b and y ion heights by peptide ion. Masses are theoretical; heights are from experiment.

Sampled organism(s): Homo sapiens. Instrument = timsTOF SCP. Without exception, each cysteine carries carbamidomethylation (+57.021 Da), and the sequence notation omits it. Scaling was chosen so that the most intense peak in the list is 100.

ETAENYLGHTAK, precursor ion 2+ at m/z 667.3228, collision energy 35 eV
<peaks>
	218.1499	25% (y(2)+)
	231.0975	37% (b(2)+)
	302.1347	53% (b(3)+)
	319.1976	62% (y(3)+)
	431.1772	44% (b(4)+)
	456.2565	77% (y(4)+)
	513.2780	100% (y(5)+)
	545.2202	28% (b(5)+)
	626.3621	73% (y(6)+)
	708.2835	21% (b(6)+)
	789.4254	51% (y(7)+)
	821.3676	29% (b(7)+)
	903.4683	98% (y(8)+)
	1015.4479	26% (b(9)+)
	1032.5109	30% (y(9)+)
	1103.5480	22% (y(10)+)
	1116.4956	23% (b(10)+)
	1187.5327	29% (b(11)+)
</peaks>

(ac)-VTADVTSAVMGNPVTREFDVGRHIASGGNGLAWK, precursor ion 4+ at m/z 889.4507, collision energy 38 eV
<peaks>
	517.3133	78% (y(4)+)
	745.3992	83% (y(7)+)
	885.9382	100% (b(17)++)
	889.4526	98% (y(9)+)
	957.4845	86% (y(18)++)
	1086.0588	79% (y(20)++)
</peaks>

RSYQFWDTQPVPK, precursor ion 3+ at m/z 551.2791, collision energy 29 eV
<peaks>
	244.1404	58% (b(2)+)
	244.1656	70% (y(2)+)
	268.1348	56% (b(4)++)
	343.2340	38% (y(3)+)
	392.7136	64% (y(7)++)
	407.2037	56% (b(3)+)
	434.7086	38% (b(6)++)
	440.2867	29% (y(4)+)
	485.7533	50% (y(8)++)
	492.2221	51% (b(7)++)
	535.2623	92% (b(4)+)
	542.7460	55% (b(8)++)
	568.3453	31% (y(5)+)
	669.3930	29% (y(6)+)
	682.3307	100% (b(5)+)
	753.3622	62% (b(12)++)
	784.4199	52% (y(7)+)
	868.4100	25% (b(6)+)
	970.4993	19% (y(8)+)
	983.4370	39% (b(7)+)
	1084.4846	30% (b(8)+)
</peaks>

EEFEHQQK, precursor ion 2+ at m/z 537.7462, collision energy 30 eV
<peaks>
	275.1714	35% (y(2)+)
	403.2299	100% (y(3)+)
	540.2889	34% (y(4)+)
	669.3315	51% (y(5)+)
	672.2624	41% (b(5)+)
	816.3999	76% (y(6)+)
	945.4424	30% (y(7)+)
</peaks>

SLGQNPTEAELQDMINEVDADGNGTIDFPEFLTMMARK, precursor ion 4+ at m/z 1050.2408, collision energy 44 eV
<peaks>
	386.2034	69% (b(4)+)
	500.2463	37% (b(5)+)
	612.3174	66% (y(10)++)
	698.3468	75% (b(7)+)
	737.3797	21% (y(6)+)
	799.9071	75% (y(13)++)
	827.3893	28% (b(8)+)
	878.9417	100% (y(15)++)
	964.4739	74% (y(17)++)
	1027.4691	30% (b(10)+)
	1115.0194	46% (y(20)++)
	1164.5536	34% (y(21)++)
	1286.0963	46% (y(23)++)
	1383.6387	37% (b(13)+)
</peaks>

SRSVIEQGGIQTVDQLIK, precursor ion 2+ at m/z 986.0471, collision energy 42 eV
<peaks>
	260.1969	55% (y(2)+)
	501.3395	59% (y(4)+)
	543.3250	84% (b(5)+)
	616.3665	38% (y(5)+)
	672.3675	8% (b(6)+)
	816.4825	60% (y(7)+)
	944.5411	100% (y(8)+)
	1027.5531	22% (b(10)+)
	1155.6117	51% (b(11)+)
</peaks>

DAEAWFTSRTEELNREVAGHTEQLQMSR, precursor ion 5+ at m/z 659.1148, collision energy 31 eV
<peaks>
	393.1915	39% (y(3)+)
	521.2501	100% (y(4)+)
	573.2303	22% (b(5)+)
	634.3341	29% (y(5)+)
	762.3927	57% (y(6)+)
	891.4353	20% (y(7)+)
</peaks>

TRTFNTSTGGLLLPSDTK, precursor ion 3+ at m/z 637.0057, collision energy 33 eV
<peaks>
	248.1605	7% (y(2)+)
	361.1850	27% (b(6)++)
	363.1874	10% (y(3)+)
	450.2195	10% (y(4)+)
	506.2722	13% (b(4)+)
	512.2463	16% (b(10)++)
	547.2722	100% (y(5)+)
	551.3112	14% (y(11)++)
	568.7884	11% (b(11)++)
	620.3151	21% (b(5)+)
	660.3563	43% (y(6)+)
	681.8724	19% (b(13)++)
	721.3628	18% (b(6)+)
	773.4404	33% (y(7)+)
	808.3948	10% (b(7)+)
	886.5244	7% (y(8)+)
	909.4424	16% (b(8)+)
	943.5459	17% (y(9)+)
	966.4639	11% (b(9)+)
	1000.5673	12% (y(10)+)
	1023.4854	12% (b(10)+)
	1101.6150	10% (y(11)+)
	1136.5695	6% (b(11)+)
	1249.6536	8% (b(12)+)
</peaks>

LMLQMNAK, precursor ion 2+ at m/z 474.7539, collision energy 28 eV
<peaks>
	332.1928	37% (y(3)+)
	463.2333	80% (y(4)+)
	591.2919	44% (y(5)+)
	704.3760	100% (y(6)+)
	835.4164	59% (y(7)+)
</peaks>

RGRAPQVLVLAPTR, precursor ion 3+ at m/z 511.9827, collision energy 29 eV
<peaks>
	333.6934	64% (b(6)++)
	370.2310	39% (b(3)+)
	373.2194	56% (y(3)+)
	383.2276	60% (b(7)++)
	441.2681	70% (b(4)+)
	444.2565	34% (y(4)+)
	489.3038	68% (b(9)++)
	545.8458	54% (b(10)++)
	547.3400	35% (y(10)++)
	557.3406	54% (y(5)+)
	581.3644	56% (b(11)++)
	656.4090	100% (y(6)+)
	680.4146	74% (b(13)++)
	769.4930	40% (y(7)+)
	868.5615	19% (y(8)+)
	1164.7100	31% (y(11)+)
</peaks>

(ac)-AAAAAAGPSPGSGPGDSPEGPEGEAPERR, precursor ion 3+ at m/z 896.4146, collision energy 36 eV
<peaks>
	256.1292	59% (b(3)+)
	327.1663	58% (b(4)+)
	398.2034	66% (b(5)+)
	469.2405	100% (b(6)+)
	526.2620	73% (b(7)+)
	628.3525	53% (y(5)+)
	705.8340	48% (y(13)++)
	989.4485	11% (y(20)++)
	1081.4908	26% (y(22)++)
	1097.5334	37% (y(10)+)
	1110.0016	49% (y(23)++)
	1145.5201	56% (y(24)++)
</peaks>